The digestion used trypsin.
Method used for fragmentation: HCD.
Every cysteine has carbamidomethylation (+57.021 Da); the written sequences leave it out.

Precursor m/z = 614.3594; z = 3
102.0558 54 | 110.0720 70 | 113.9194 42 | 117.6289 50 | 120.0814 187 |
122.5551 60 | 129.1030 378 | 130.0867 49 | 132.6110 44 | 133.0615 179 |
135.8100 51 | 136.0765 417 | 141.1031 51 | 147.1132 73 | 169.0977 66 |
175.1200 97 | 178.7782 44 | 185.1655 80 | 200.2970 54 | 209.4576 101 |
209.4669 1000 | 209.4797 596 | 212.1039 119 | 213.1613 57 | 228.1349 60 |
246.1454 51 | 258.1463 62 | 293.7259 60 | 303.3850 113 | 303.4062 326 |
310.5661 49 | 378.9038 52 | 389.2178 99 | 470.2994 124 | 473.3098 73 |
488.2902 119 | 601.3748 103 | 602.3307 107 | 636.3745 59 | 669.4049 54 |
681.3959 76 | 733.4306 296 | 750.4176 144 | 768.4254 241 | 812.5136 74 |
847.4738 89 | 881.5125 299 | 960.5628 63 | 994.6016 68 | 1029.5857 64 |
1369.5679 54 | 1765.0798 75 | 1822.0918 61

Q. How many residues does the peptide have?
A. 16 residues long.

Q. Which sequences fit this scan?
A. {"KLLDPNSILNPYKVLN": "near certain, 99%"}

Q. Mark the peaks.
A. 133.0615 is y1, 246.1454 is y2, 473.3098 is y4, 636.3745 is y5, 733.4306 is y6, 847.4738 is y7, 960.5628 is y8, 470.2994 is b4, 681.3959 is b6, 768.4254 is b7, 881.5125 is b8, 994.6016 is b9, 228.1349 is y2-H2O, 750.4176 is b7-H2O, 389.2178 is internal PYK, 488.2902 is internal PYKV, 601.3748 is internal PYKVL, 136.0765 is immonium Y

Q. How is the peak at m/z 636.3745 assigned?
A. m/z 636.3745 = y5; the last 5 residues (YKVLN), charge 1+.

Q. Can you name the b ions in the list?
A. b4, b6, b7, b8 and b9.

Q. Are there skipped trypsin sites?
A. Yes; the enzyme missed 2, after K1 and K13.

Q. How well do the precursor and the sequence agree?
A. Against the calculated m/z of 614.3559, the error is +5.7 ppm.